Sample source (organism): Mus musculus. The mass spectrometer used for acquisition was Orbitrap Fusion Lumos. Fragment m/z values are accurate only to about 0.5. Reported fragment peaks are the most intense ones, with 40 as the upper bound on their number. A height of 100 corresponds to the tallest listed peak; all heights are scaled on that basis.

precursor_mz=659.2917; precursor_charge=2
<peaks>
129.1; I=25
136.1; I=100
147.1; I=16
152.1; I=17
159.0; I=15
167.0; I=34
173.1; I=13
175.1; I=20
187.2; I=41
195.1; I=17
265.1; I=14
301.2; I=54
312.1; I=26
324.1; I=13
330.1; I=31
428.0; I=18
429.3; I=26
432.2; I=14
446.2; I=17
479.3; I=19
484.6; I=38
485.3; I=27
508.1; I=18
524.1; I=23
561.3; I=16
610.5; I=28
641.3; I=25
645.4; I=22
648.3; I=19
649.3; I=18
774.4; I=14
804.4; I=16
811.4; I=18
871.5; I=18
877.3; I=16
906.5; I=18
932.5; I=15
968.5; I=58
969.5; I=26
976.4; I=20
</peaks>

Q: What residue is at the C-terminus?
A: K = lysine.

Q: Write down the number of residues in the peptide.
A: It contains 12 residues.

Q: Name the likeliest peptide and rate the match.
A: {"(pyro)-QAPS(ph)PETDKPGK": "95%"}

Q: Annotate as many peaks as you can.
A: 129.1 = y1-H2O | 147.1 = y1 | 187.2 = y2-NH3 | 301.2 = y3 | 429.3 = y4 | 446.2 = b5-H3PO4 | 610.5 = precursor-H3PO4++ | 645.4 = y6 | 774.4 = y7 or b7 | 871.5 = y8

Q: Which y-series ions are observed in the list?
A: y1, y3, y4, y6 and y8.

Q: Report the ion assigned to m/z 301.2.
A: For m/z 301.2, the assignment is y3: the last 3 residues (PGK), charge 1+.

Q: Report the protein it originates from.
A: RAB6-interacting golgin (Gorab, Q8BRM2), residues 332 to 343.